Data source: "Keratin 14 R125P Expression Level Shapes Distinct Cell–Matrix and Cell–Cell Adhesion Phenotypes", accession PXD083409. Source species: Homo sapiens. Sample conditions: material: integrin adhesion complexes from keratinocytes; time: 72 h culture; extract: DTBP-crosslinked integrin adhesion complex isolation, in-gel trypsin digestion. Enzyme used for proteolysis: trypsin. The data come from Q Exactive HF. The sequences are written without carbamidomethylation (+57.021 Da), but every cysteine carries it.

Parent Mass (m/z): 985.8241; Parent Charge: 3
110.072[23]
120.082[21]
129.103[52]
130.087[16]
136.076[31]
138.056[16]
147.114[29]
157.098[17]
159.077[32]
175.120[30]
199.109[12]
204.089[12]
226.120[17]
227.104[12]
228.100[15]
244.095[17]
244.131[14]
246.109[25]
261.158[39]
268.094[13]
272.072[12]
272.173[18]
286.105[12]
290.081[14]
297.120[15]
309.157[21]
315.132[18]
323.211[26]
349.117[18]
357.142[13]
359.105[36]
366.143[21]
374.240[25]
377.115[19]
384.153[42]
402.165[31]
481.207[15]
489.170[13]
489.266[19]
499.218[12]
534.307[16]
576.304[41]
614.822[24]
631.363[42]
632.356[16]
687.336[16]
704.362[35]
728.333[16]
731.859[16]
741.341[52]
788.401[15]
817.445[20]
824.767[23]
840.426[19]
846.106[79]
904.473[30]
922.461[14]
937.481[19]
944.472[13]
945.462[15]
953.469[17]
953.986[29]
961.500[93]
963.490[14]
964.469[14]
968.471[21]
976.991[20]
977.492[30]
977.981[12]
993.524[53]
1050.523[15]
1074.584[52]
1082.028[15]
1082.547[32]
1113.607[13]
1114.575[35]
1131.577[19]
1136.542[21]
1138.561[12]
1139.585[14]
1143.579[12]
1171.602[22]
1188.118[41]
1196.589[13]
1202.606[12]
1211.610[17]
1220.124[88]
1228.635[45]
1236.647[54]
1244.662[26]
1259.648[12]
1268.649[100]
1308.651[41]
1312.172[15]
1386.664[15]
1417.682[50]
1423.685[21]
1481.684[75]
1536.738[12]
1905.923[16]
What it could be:
1) TGSSSPPGGPPKPGSQLDSM(+15.99)LGSLQSDLNK, high, 99%
Formula: C123H203N35O47S
Intensity explained: 48%
Cleavages seen: 21 of 29
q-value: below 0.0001
Source protein: Paxillin (PXN, P49023)
Position in protein: 318-347
Precursor neutral mass: 2954.450 Da
Residues the ladder does not order: T1-G2, P10-K12, P13-Q16, S19-M20
Ions assigned:
y1: 147.114
y2: 261.158
y3: 374.240
y4: 489.266
y5: 576.304
y6: 704.362
y7: 817.445
y8: 904.473
y9: 961.500
y10: 1074.584
y12: 1308.651
y13: 1423.685
y14: 1536.738
y18: 1905.923
y18 2+: 953.469
y21 2+: 1114.575
y23 2+: 1171.602
y24 2+: 1220.124
y25 2+: 1268.649
y26 2+: 1312.172
b2: 159.077
b3: 246.109
b9: 728.333
b12: 1050.523
y1-H2O: 129.103
y1-NH3: 130.087
y2-NH3: 244.131
y6-NH3: 687.336
y9-NH3: 944.472
y12-CH4SO: 1244.662
y24-CH4SO 2+: 1188.118
y24-NH3 2+: 1211.610
y25-CH4SO 2+: 1236.647
y25-H2O 2+: 1259.648
b3-H2O: 228.100
b4-H2O: 315.132
b5-H2O: 402.165
b6-H2O: 499.218
int PPGG: 309.157
int PPK: 323.211
int PGGPPK: 534.307